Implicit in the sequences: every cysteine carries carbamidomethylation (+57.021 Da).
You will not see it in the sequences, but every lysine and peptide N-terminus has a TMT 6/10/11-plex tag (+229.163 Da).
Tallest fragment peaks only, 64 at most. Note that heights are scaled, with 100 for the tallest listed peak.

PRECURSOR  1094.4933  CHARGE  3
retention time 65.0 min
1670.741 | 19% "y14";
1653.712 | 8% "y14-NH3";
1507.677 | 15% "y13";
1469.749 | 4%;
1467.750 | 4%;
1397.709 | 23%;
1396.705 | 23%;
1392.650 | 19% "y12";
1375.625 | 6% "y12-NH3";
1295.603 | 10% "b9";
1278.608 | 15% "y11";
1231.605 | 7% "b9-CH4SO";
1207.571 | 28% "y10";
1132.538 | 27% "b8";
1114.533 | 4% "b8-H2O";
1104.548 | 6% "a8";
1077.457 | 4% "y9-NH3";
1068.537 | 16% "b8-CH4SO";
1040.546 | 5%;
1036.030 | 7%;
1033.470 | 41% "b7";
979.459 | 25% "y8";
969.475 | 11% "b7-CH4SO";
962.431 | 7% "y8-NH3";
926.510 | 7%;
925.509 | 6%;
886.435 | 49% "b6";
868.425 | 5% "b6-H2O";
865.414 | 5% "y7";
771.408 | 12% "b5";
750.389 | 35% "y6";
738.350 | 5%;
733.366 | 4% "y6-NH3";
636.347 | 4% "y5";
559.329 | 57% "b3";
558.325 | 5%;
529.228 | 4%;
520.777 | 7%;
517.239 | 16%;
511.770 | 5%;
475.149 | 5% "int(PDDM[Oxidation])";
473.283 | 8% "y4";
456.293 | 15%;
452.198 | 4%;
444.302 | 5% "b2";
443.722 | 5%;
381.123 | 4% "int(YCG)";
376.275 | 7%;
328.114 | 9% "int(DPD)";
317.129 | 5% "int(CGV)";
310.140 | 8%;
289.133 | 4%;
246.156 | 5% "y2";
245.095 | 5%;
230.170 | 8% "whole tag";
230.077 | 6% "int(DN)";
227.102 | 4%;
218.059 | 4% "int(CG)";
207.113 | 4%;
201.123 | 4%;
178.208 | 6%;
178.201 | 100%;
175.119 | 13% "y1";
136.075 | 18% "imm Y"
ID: TLDPDDM[Oxidation]VYCGVYDNALDNDNYNLAR (prob. 99%)
Calculated mass: 3280.4492 Da
Matched intensity: 65%
Bonds covered: 19 of 25
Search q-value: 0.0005
From protein: Glycogen debranching enzyme (Agl, F8VPN4)
Taxon: Mus musculus
Residues the ladder does not order: T1-L2, P4-D5, C10-V12, L17-D18, N23-L24

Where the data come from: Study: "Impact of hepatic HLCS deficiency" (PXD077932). The specimen is from Mus musculus. Protein cleavage by trypsin. Data were collected with HCD fragmentation on Orbitrap Fusion Lumos.